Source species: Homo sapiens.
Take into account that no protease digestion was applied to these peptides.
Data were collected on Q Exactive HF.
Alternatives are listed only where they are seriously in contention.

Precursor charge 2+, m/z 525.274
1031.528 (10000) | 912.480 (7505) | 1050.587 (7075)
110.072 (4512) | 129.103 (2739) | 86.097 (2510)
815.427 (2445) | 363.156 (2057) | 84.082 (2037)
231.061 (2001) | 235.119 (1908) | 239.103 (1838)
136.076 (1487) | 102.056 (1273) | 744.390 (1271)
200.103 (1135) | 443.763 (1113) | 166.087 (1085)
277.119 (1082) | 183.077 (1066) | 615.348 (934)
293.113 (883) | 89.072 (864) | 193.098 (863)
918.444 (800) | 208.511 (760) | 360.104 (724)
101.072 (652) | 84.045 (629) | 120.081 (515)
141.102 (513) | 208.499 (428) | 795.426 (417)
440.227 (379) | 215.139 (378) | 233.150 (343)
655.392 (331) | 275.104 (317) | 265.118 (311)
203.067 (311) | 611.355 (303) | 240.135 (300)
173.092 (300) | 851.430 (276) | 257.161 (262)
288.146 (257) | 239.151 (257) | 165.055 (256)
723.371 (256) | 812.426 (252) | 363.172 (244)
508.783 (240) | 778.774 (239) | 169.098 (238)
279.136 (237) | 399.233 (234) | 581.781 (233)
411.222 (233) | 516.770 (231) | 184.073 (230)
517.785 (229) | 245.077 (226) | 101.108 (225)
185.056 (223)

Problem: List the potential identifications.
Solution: HPAEERPTL (prob. 99%)

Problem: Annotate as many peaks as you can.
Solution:
233.15,y(2)
615.35,y(5)
744.39,y(6)
815.43,y(7)
912.48,y(8)
235.12,b(2)
918.44,b(8)
215.14,y(2)-H2O
288.15,b(3)-H2O
84.05,Imm-E-H2O
86.10,Imm-L/I
102.06,Imm-E
110.07,Imm-H

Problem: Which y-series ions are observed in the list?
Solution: y2, y5, y6, y7 and y8.

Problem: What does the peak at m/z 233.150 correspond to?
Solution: m/z 233.150 = y(2); the last 2 residues (TL), charge 1+.

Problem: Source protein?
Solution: Protocadherin-19 (PCDH19, Q8TAB3), residues 1025 to 1033.